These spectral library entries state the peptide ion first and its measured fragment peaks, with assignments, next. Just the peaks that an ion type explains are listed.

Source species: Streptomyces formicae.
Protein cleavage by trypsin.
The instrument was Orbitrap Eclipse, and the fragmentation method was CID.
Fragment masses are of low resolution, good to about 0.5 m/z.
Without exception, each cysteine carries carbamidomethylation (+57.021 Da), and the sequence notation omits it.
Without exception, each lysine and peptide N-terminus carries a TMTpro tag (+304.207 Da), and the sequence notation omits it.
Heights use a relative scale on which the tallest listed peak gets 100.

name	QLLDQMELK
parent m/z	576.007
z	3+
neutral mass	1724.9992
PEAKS
> 451.4 : 100.0 (y1)
> 452.3 : 15.3 (y1 13C)
> 517.4 : 57.2 (b6++)
> 546.4 : 9.5 (b2)
> 564.4 : 60.0 (y2)
> 581.8 : 27.1 (b7++)
> 638.3 : 53.7 (b8++)
> 659.5 : 14.6 (b3)
> 693.5 : 17.6 (y3)
> 902.5 : 17.8 (b5)
> 903.5 : 7.9 (b5 13C)
Probability: 99%

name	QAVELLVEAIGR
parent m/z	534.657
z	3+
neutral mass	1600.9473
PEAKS
> 232.2 : 24.7 (y2)
> 345.3 : 28.9 (y3)
> 366.7 : 3.4 (b4++)
> 416.3 : 27.3 (y4)
> 417.3 : 8.8 (y4 13C)
> 423.3 : 33.1 (b5++)
> 479.8 : 100.0 (b6++)
> 504.4 : 3.7 (b2)
> 545.3 : 36.8 (y5)
> 546.3 : 16.4 (y5 13C)
> 593.9 : 19.3 (b8++)
> 603.4 : 3.8 (b3)
> 629.4 : 27.9 (b9++)
> 644.4 : 37.5 (y6)
> 685.9 : 23.1 (b10++)
> 714.9 : 12.6 (b11++)
> 715.4 : 5.2 (b4-NH3)
> 732.4 : 10.6 (b4)
> 733.4 : 6.2 (b4 13C)
> 757.5 : 6.6 (y7)
> 845.5 : 9.9 (b5)
> 958.7 : 4.0 (b6)
Probability: 99%

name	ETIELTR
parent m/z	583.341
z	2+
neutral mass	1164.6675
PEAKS
> 372.1 : 8.0 (y3-NH3)
> 389.2 : 60.2 (y3)
> 434.3 : 21.8 (b1)
> 574.4 : 86.5 (parent-H2O++)
> 648.3 : 8.9 (b3)
> 732.4 : 32.8 (y6)
> 777.4 : 100.0 (b4)
> 890.5 : 33.1 (b5)
> 973.6 : 8.5 (b6-H2O)
> 991.5 : 47.6 (b6)
> 992.4 : 10.9 (b6 13C)
Probability: 99%